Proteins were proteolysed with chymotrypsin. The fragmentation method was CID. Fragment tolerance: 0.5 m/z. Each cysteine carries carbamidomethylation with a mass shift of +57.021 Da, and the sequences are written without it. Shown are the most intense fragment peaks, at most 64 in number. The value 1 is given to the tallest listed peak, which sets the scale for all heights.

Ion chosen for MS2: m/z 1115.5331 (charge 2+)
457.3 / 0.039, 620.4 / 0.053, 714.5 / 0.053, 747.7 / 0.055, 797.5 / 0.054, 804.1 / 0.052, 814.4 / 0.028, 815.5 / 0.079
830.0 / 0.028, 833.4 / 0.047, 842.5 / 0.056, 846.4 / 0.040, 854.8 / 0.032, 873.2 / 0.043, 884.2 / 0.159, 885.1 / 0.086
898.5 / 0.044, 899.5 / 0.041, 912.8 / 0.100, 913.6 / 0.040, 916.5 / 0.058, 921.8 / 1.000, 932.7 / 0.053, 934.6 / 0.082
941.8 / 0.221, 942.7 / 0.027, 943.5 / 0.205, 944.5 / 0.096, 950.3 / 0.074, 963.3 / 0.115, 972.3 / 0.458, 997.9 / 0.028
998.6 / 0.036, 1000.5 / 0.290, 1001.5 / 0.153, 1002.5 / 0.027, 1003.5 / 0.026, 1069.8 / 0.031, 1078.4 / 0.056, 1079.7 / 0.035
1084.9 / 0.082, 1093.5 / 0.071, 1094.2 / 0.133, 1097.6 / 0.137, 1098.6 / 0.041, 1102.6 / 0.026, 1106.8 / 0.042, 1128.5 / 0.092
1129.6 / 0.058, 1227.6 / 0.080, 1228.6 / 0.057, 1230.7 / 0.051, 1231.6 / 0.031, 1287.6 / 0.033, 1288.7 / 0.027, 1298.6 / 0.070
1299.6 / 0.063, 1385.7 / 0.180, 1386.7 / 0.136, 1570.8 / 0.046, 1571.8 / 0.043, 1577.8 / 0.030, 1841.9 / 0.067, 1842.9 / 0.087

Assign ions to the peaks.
[(620.4, "y(5)+"), (846.4, "y(7)+ +PE"), (943.5, "y(8)+ +P"), (1000.5, "y(9)+ +G"), (1128.5, "y(10)+ +Q"), (1227.6, "y(11)+ +V"), (1298.6, "y(12)+ +A"), (1385.7, "y(13)+ +S"), (1570.8, "y(15)+ +GK"), (873.2, "y(17)++ +SS"), (1841.9, "y(18)+ +P"), (921.8, "y(18)++"), (972.3, "y(19)++ +T"), (1003.5, "b(10)+"), (1102.6, "b(11)+ +V"), (1230.7, "b(12)+ +Q"), (1287.6, "b(13)+ +G"), (884.2, "b(17)++"), (941.8, "b(18)++ +D"), (944.5, "y(8)+ M+1"), (1001.5, "y(9)+ M+1"), (1129.6, "y(10)+ M+1"), (1228.6, "y(11)+ M+1"), (1231.6, "b(12)+ M+1"), (1288.7, "b(13)+ M+1"), (1299.6, "y(12)+ M+1"), (1386.7, "y(13)+ M+1"), (1571.8, "y(15)+ M+1"), (1842.9, "y(18)+ M+1")]

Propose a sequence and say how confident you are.
TWTPSSGKSAVQGPPERDLCG, probability 99%